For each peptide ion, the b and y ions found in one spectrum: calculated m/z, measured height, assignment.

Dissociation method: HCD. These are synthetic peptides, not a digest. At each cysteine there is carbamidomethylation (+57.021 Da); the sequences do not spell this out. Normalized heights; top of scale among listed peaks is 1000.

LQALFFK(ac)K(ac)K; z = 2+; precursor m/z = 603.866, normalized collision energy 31
147.113 40 [y1]
242.150 800 [b2]
313.187 560 [b3]
317.218 270 [y2]
391.234 60 [y5²⁺]
426.271 40 [b4]
447.776 10 [y6²⁺]
487.324 250 [y3]
547.324 20 [y8²⁺]
573.340 10 [b5]
634.392 400 [y4]
781.461 580 [y5]
894.545 370 [y6]
965.582 1000 [y7]
1093.641 30 [y8]

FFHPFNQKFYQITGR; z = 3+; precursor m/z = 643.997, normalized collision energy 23
432.203 428 [b3]
737.394 143 [y6]
749.894 1000 [y12²⁺]
818.423 143 [y13²⁺]
884.462 143 [y7]

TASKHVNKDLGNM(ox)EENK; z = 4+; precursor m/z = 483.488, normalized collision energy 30
147.113 350 [y1]
173.092 690 [b2]
261.156 650 [y2]
333.642 260 [y5²⁺]
390.198 480 [y3]
390.663 70 [y6²⁺]
422.558 110 [b12³⁺]
471.570 150 [b13³⁺]
491.259 190 [b9²⁺]
519.241 1000 [y4]
547.801 980 [b10²⁺]
576.312 610 [b11²⁺]
624.346 270 [b6]
633.333 750 [b12²⁺]
706.851 120 [b13²⁺]

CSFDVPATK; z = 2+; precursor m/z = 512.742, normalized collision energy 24
147.113 116 [y1]
248.070 551 [b2]
248.160 72 [y2]
319.198 43 [y3]
389.211 43 [y7²⁺]
395.138 116 [b3]
416.250 870 [y4]
510.165 217 [b4]
515.319 319 [y5]
609.234 130 [b5]
630.346 565 [y6]
777.414 1000 [y7]
864.446 261 [y8]
878.371 14 [b8]

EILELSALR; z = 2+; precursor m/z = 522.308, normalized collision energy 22
175.119 80 [y1]
243.134 870 [b2]
288.203 80 [y2]
344.703 40 [y6²⁺]
356.218 170 [b3]
359.240 210 [y3]
401.245 450 [y7²⁺]
446.272 870 [y4]
457.787 30 [y8²⁺]
485.261 130 [b4]
559.356 1000 [y5]
598.345 50 [b5]
685.377 10 [b6]
688.399 790 [y6]
801.483 930 [y7]

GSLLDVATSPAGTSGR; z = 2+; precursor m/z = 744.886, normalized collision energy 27
175.119 10 [y1]
232.140 20 [y2]
258.145 170 [b3]
319.172 40 [y3]
371.229 90 [b4]
420.220 20 [y4]
477.242 40 [y5]
486.256 130 [b5]
548.279 20 [y6]
585.324 180 [b6]
616.318 20 [y13²⁺]
645.331 620 [y7]
656.361 100 [b7]
732.363 470 [y8]
757.409 50 [b8]
833.411 720 [y9]
844.441 40 [b9]
904.448 1000 [y10]
1003.517 300 [y11]
1118.544 500 [y12]
1231.628 70 [y13]

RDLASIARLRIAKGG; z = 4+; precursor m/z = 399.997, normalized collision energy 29
133.061 333 [y2]
272.135 500 [b2]
381.244 500 [y11³⁺]
384.904 167 [b10³⁺]
385.219 1000 [b3]
446.277 167 [b12³⁺]
456.257 333 [b4]
471.304 167 [y9²⁺]
488.976 1000 [b13³⁺]
507.983 167 [b14³⁺]
543.289 333 [b5]
571.362 500 [y11²⁺]
606.880 167 [y12²⁺]

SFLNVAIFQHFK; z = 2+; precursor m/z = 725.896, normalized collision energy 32
147.113 80 [y1]
235.108 1000 [b2]
294.181 130 [y2]
348.192 220 [b3]
431.240 350 [y3]
462.235 180 [b4]
552.303 20 [y9²⁺]
559.299 100 [y4]
561.303 120 [b5]
632.340 30 [b6]
706.367 210 [y5]
819.451 110 [y6]
890.488 270 [y7]
892.493 730 [b8]
989.557 50 [y8]
1103.600 40 [y9]

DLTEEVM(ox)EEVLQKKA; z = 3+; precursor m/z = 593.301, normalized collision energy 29
218.150 84 [y2]
229.118 301 [b2]
330.166 84 [b3]
343.732 12 [y6²⁺]
346.245 48 [y3]
459.209 24 [b4]
474.303 48 [y4]
546.292 72 [y9²⁺]
587.388 48 [y5]
595.826 120 [y10²⁺]
660.347 241 [y11²⁺]
686.456 48 [y6]
724.869 337 [y12²⁺]
775.393 1000 [y13²⁺]
815.499 24 [y7]
844.924 12 [b14²⁺]
944.541 24 [y8]
963.398 12 [b8]
1091.577 36 [y9]
1190.645 12 [y10]

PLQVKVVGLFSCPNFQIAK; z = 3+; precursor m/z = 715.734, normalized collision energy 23
147.113 60 [y1]
211.144 80 [b2]
218.150 90 [y2]
331.234 30 [y3]
339.203 70 [b3]
409.232 270 [y7²⁺]
438.271 70 [b4]
459.293 30 [y4]
467.808 80 [b9²⁺]
489.247 160 [y8²⁺]
532.763 90 [y9²⁺]
541.342 180 [b10²⁺]
584.858 130 [b11²⁺]
606.298 130 [y10²⁺]
664.873 280 [b12²⁺]
691.350 70 [y12²⁺]
720.404 30 [y6]
764.503 60 [b7]
770.421 20 [b14²⁺]
790.419 20 [y14²⁺]
817.457 1000 [y7]
843.955 30 [b15²⁺]
854.466 30 [y15²⁺]
904.000 50 [y16²⁺]
907.985 50 [b16²⁺]
934.608 140 [b9]
964.527 60 [b17²⁺]
968.030 190 [y17²⁺]
977.487 210 [y8]
1000.045 50 [b18²⁺]
1024.572 40 [y18²⁺]
1064.519 310 [y9]
1081.677 110 [b10]
1168.709 60 [b11]
1211.588 80 [y10]
1328.740 70 [b12]

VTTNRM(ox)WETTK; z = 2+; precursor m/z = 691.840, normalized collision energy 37
147.113 1000 [y1]
201.123 320 [b2]
248.160 770 [y2]
349.208 570 [y3]
416.214 30 [b4]
478.251 120 [y4]
541.258 30 [y8²⁺]
572.315 220 [b5]
664.330 100 [y5]
719.350 100 [b6]
905.430 140 [b7]
967.467 50 [y7]
1034.472 280 [b8]
1135.520 60 [b9]
1182.557 40 [y9]
1236.568 30 [b10]
1283.605 40 [y10]